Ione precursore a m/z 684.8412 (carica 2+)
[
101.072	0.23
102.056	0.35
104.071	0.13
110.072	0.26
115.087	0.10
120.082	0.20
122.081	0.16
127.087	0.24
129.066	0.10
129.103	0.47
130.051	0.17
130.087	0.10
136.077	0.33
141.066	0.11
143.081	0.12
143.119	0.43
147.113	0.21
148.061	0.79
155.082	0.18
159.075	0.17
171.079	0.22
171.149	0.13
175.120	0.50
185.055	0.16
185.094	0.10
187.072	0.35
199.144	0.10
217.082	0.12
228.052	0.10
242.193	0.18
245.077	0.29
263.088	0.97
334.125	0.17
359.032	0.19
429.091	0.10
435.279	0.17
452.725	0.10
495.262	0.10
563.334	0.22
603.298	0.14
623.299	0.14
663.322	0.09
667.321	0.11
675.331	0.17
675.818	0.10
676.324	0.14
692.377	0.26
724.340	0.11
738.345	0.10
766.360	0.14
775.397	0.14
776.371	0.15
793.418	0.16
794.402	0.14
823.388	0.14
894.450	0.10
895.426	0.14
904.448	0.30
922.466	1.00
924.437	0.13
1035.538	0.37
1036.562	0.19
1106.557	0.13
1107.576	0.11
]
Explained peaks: b8 = 922.466 | y2 = 263.088 | y1 = 148.061 | b9 = 1035.538 | AD internal = 187.072 | immonium E = 102.056 | b8-H2O = 904.448 | y2-H2O = 245.077 | b6 = 692.377 | immonium H = 110.072 | immonium Q = 101.072 | b5 = 563.334 | b4 = 435.279 | AD-CO internal = 159.075 | y3 = 334.125 | y1-H2O = 130.051 | b7 = 793.418 | parent-NH3++ = 676.324 | a2 = 171.149 | b8-H2O++ = 452.725 | b2 = 199.144
Proposed sequence: VVVHQETEIADE
Probability: 0.99
Bond coverage: 9 of 11
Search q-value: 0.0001
From protein: Protein 4.1 (EPB41, P11171)
Location: 853-864
Species: Homo sapiens
Neutral mass: 1367.668 Da
Stretches of unproven order: V3-H4

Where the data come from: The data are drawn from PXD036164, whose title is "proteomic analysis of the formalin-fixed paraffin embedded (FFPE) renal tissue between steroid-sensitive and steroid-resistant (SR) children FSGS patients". The specimen is from Homo sapiens. Conditions of this sample: material: kidney biopsy, formalin-fixed paraffin-embedded; clinical group: focal segmental glomerulosclerosis (children). Enzyme: trypsin. The instrument was Q Exactive HF, and the fragmentation method was HCD.